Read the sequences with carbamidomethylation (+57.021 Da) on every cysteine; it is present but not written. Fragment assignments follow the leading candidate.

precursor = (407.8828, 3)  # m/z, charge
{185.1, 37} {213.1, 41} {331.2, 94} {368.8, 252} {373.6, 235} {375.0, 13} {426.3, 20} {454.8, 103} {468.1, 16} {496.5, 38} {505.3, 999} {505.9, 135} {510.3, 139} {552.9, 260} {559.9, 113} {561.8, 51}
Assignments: 185.1 -> a2; 213.1 -> b2; 331.2 -> y2; 368.8 -> y6++; 426.3 -> y7++; 454.8 -> y8++; 496.5 -> y9-H2O++; 505.3 -> y9++; 552.9 -> y10-H2O++; 561.8 -> y10++
Peptide call: VLTGDYGQGRR (confidence 99%)
Elemental formula: C51H84N18O17
Theoretical neutral mass: 1220.6262 Da
Explained intensity: 74%
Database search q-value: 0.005
Species: Homo sapiens
Measured neutral mass: 1220.627 Da

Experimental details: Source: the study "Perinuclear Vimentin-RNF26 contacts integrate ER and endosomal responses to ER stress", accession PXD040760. The origin of the sample is Homo sapiens. Sample details: material: gel band from GST pull-down; extract: in-gel tryptic digest of silver-stained SDS-PAGE band. Proteolytic enzyme: trypsin. Acquisition details: instrument LTQ FT Ultra, fragmentation CID. Fragment m/z values are accurate only to about 0.5.